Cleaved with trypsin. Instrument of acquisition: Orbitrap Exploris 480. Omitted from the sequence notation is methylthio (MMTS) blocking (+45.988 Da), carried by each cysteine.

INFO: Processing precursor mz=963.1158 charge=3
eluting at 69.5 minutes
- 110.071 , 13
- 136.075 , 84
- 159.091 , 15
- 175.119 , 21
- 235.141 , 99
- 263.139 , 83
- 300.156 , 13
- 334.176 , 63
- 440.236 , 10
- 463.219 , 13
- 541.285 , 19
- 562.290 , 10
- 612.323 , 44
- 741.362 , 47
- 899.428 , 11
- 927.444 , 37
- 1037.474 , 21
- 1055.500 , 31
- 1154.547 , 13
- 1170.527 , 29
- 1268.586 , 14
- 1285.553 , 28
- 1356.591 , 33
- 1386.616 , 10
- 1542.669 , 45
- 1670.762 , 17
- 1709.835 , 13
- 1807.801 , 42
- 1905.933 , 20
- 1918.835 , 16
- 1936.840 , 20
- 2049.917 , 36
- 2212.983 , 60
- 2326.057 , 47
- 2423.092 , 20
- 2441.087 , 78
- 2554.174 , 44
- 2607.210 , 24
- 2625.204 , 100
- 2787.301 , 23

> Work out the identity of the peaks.
110.071: imm H | 136.075: imm Y | 159.091: imm W | 175.119: y1 | 235.141: a2 | 263.139: b2 | 300.156: int AID | 334.176: b3 | 440.236: y3 | 463.219: int YAID | 541.285: y4 | 562.290: b5 | 612.323: y5 | 741.362: y6 | 927.444: y7 | 1055.500: y8 | 1170.527: y9 | 1268.586: y20-H2O++ | 1285.553: y10 | 1356.591: y11 | 1542.669: y12 | 1807.801: y14 | 1918.835: y15-H2O | 1936.840: y15 | 2049.917: y16 | 2212.983: y17 | 2326.057: y18 | 2423.092: y19-H2O | 2441.087: y19 | 2554.174: y20 | 2607.210: y21-H2O | 2625.204: y21

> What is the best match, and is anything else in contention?
  VYAIDLYLEHQWADDQWEATQHR: high